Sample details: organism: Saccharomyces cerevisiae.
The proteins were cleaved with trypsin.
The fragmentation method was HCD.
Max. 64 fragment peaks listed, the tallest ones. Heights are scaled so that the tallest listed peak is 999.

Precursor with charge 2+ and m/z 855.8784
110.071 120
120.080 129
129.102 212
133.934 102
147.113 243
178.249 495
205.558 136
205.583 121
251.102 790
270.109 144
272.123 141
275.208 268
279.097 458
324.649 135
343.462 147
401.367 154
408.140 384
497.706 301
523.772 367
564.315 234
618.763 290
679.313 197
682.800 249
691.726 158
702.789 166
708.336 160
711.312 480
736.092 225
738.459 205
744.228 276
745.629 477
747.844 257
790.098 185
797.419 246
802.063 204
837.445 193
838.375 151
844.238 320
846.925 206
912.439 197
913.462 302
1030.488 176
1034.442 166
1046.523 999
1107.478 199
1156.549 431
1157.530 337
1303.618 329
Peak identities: 147.113 [y1+ +K], 275.208 [y2+ +K], 913.462 [y8+], 1156.549 [y10+ +DQ], 1303.618 [y11+ +F], 279.097 [b2+ +DY], 408.140 [b3+ +E], 129.102 [y1-H2O+], 251.102 [a2+], 120.080 [imm(F)]
Peptide matches:
1. DYEFDQSTTSFDKK (0.90)
Modified residues: none
Calculated monoisotopic mass: 1709.7421 Da
Precursor error: +0.1 ppm
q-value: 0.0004
Precursor neutral mass: 1709.742 Da
Residues the ladder does not order: D1-Y2, D5-Q6, S7-D12